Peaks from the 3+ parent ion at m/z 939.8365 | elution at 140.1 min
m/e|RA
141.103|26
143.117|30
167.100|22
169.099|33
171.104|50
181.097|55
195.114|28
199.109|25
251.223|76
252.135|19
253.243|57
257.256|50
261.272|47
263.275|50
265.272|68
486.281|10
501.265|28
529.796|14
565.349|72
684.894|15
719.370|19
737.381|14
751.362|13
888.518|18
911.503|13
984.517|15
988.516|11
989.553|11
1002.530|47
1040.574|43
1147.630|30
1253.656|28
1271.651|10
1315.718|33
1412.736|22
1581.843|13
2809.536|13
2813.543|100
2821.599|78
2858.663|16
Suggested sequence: (+304.21)-IFPPETSAPAPPAPPPSVTSAPTAVN [60%]
Identified fragments: y5 501.265; y23+++ 719.370; b5 888.518; b6 989.553; b8 1147.630; b10 1315.718

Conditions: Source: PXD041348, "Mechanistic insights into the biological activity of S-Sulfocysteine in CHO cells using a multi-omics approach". Sample organism: Cricetulus griseus. Experimental condition: run type: fraction series; strain: CHO-K1 GS; material: cells; extract: tryptic peptides, high pH reversed-phase fraction; fraction: fraction 3. Digestion protease: trypsin. Analysis was carried out on timsTOF Pro.